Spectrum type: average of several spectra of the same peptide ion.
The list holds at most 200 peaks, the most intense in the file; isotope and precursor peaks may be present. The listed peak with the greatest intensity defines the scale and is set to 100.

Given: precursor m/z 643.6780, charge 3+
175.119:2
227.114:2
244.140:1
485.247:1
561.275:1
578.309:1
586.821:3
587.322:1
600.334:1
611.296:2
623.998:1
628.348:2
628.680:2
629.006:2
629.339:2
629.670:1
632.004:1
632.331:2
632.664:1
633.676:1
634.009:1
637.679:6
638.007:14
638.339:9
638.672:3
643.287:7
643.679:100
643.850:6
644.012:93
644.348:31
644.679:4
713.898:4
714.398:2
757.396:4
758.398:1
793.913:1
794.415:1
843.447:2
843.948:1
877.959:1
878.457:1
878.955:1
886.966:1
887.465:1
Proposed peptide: SRVC(cam)QVTGKRPVTGNNR
Certainty: 90%
Other possibilities: none in contention
Mods: carbamidomethylation on C4; Calculated monoisotopic mass: 1928.0123 Da; Explained intensity: 90%; Source protein: Large ribosomal subunit protein bL28 (rpmB, P0A7M2); Organism: Escherichia coli
Peaks accounted for: 175.119 y(1) | 561.275 y(5) | 757.396 y(7) | 600.334 y(11)++ | 713.898 y(13)++ | 793.913 y(14)++ | 843.447 y(15)++ | 244.140 b(2) | 586.821 b(10)++ | 877.959 b(16)++ | 227.114 b(2)-NH3 | 578.309 b(10)-NH3++ | 637.679 precursor-H2O+++ | 638.007 precursor-NH3+++ | 643.679 precursor+++ | 587.322 b(10)++ M+1 | 638.339 precursor-NH3+++ M+1 | 638.672 precursor-NH3+++ M+2 | 644.012 precursor+++ M+1 | 644.348 precursor+++ M+2 | 644.679 precursor+++ M+3 | 714.398 y(13)++ M+1 | 758.398 y(7) M+1 | 794.415 y(14)++ M+1 | 843.948 y(15)++ M+1 | 878.457 b(16)++ M+1 | 878.955 b(16)++ M+2

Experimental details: The origin of the sample is Escherichia coli. Fragmentation technique: HCD.